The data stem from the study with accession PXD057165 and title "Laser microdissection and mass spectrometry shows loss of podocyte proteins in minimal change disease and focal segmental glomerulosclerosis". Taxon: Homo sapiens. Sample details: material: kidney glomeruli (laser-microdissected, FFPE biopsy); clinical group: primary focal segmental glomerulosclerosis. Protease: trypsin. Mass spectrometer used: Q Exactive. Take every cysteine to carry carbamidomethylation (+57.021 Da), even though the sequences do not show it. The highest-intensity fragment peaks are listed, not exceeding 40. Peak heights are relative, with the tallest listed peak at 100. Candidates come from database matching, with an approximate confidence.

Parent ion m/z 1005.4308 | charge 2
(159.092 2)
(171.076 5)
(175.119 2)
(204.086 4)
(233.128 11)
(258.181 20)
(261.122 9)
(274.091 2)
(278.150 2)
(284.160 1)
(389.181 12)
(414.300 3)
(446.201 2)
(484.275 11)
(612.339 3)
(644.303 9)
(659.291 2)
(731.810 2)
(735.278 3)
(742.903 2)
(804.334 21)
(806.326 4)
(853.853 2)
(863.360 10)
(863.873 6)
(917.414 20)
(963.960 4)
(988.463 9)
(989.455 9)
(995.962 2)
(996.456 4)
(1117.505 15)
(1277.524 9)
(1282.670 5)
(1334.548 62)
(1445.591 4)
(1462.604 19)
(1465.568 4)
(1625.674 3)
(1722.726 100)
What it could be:
* WTPYQGCEALCCPEPK(+14.02), probability 0.80
* another sequence or form, probability 0.20
Measured neutral mass: 2008.847 Da
Annotation:
(159.092 2) (W immonium)
(171.076 5) (?)
(175.119 2) (?)
(204.086 4) (?)
(233.128 11) (PY-CO internal)
(258.181 20) (y2)
(261.122 9) (PY internal)
(274.091 2) (?)
(278.150 2) (?)
(284.160 1) (?)
(389.181 12) (PYQ internal)
(414.300 3) (?)
(446.201 2) (PYQG internal)
(484.275 11) (y4)
(612.339 3) (?)
(644.303 9) (y5)
(659.291 2) (b5-NH3)
(731.810 2) (y12++)
(735.278 3) (PYQGCE internal)
(742.903 2) (?)
(804.334 21) (y6)
(806.326 4) (?)
(853.853 2) (?)
(863.360 10) (?)
(863.873 6) (?)
(917.414 20) (y7)
(963.960 4) (?)
(988.463 9) (y8)
(989.455 9) (?)
(995.962 2) (?)
(996.456 4) (?)
(1117.505 15) (y9)
(1277.524 9) (y10)
(1282.670 5) (?)
(1334.548 62) (y11)
(1445.591 4) (y12-NH3)
(1462.604 19) (y12)
(1465.568 4) (?)
(1625.674 3) (y13)
(1722.726 100) (y14)